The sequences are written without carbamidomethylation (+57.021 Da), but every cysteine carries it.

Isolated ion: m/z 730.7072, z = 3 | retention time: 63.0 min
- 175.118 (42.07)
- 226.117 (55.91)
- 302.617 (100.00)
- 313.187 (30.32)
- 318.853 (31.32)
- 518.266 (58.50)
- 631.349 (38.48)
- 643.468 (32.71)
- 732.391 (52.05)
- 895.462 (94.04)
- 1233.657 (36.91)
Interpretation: VVNITEDDAPQIYTISGAGAR
How sure: highly likely, 90%
PTMs: none; Calculated monoisotopic mass: 2189.0964 Da; Precursor error: +1.5 ppm; Share of listed intensity explained: 71%; Cleavages seen: 7 of 20; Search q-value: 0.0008; Organism: Aspergillus brasiliensis; Neutral mass: 2189.100 Da
What each peak is:
895.462,y9
518.266,y6
226.117,int(PQ)
732.391,y8
175.118,y1
631.349,y7
1233.657,y12
313.187,b3

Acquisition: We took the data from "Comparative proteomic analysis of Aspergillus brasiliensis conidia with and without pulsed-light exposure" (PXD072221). Derived from Aspergillus brasiliensis CBS 101740. Conditions of this sample: strain: CBS 101740; material: conidia; treatment: untreated control; dose: 0 J/cm2. Protease for the digest: trypsin. Mass spectrometer: Q Exactive HF.